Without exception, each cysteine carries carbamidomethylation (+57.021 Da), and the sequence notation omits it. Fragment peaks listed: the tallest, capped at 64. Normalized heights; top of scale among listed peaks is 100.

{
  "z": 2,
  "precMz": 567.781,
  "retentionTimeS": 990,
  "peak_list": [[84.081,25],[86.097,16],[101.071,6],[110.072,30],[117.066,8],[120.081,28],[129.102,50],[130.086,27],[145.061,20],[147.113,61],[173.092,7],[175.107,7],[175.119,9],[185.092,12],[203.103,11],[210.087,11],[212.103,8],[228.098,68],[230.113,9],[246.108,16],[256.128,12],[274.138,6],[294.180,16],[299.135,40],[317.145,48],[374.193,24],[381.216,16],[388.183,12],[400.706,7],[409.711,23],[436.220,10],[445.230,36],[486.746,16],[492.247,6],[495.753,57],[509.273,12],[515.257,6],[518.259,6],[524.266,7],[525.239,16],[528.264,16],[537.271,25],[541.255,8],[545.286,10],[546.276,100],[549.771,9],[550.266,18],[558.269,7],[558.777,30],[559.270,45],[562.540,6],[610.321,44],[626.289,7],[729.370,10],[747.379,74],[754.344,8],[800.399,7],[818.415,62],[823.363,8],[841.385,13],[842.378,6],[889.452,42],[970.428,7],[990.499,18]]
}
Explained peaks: y6 = 747.379, b2-H2O = 228.098, y7 = 818.415, y1 = 147.113, y9^2 = 495.753, y1-H2O = 129.102, b3 = 317.145, parent-NH3^2 = 559.270, y5 = 610.321, y8 = 889.452, b3-H2O = 299.135, y8^2 = 445.230, parent-H2O^2 = 558.777, Imm-H = 110.072, Imm-F = 120.081, y1-NH3 = 130.086, Imm-K-NH3 = 84.081, y6^2 = 374.193, y7^2 = 409.711, b1 = 145.061, y9 = 990.499, y9-H2O^2 = 486.746, y2 = 294.180, b5 = 525.239, b2 = 246.108, y3 = 381.216, b8 = 841.385, b4 = 388.183, y4 = 509.273, y8-H2O^2 = 436.220, y6-H2O = 729.370, internal TQ = 230.113, b7 = 754.344, a1 = 117.066, internal TQ-H2O = 212.103, b8-H2O = 823.363, y7-H2O = 800.399, b6 = 626.289, b9-H2O = 970.428, internal TA = 173.092, y7-H2O^2 = 400.706, Imm-Q = 101.071, y4-NH3 = 492.247
Suggested sequence: (+43.01)-TTAAHTQSFK (confident)
Calculated mass: 1133.5465 Da | Explained intensity: 78% | Bonds covered: 9 of 9 | Organism: Homo sapiens | Order not fixed by the main ion series: none

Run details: Species of origin: Homo sapiens. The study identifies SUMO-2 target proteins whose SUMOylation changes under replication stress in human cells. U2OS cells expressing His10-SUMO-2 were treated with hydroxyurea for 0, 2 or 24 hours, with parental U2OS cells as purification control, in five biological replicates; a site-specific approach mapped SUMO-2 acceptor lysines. Sample details: strain: U2OS; treatment: untreated; time: 0 h; extract: His10-SUMO-2 conjugate purification (denaturing). The peptides come from proteins digested with trypsin. Note that fragmentation was by HCD.